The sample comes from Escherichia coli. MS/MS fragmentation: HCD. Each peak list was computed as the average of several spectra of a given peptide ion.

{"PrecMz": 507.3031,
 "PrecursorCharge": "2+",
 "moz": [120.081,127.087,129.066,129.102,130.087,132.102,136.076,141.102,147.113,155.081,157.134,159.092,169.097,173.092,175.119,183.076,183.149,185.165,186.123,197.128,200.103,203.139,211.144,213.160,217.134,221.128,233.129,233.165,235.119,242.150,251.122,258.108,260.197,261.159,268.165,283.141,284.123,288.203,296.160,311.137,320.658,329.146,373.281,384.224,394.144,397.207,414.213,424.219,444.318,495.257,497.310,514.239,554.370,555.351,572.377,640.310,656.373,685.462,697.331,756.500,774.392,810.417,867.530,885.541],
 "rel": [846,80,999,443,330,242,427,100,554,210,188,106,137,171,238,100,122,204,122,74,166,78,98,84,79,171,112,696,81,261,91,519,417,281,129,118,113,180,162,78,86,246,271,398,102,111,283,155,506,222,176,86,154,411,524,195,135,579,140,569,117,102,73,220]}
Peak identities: y1 +K (147.113), y2 +L (260.197), y3 +L (373.281), y4 +A (444.318), y5 +Q (572.377), y6 +I (685.462), y7 +A (756.500), y8 +E (885.541), b2 +GA (129.066), b3 +E (258.108), b4 +A (329.146), y1-H2O (129.102), y1-NH3 (130.087), y5-NH3 (555.351), y8-H2O (867.530), b4-H2O (311.137), b5-H2O (424.219), internal QA (200.103), internal IQ (242.150), internal AIQA (384.224)
Sequences that fit:
- GAEAIQALLK [0.99]
Calculated mass: 1012.5917 Da
Source protein: DNA-directed RNA polymerase subunit beta' (rpoC, P0A8T7)
Residues: 181-190
Order not shown by the fragments: G1-A2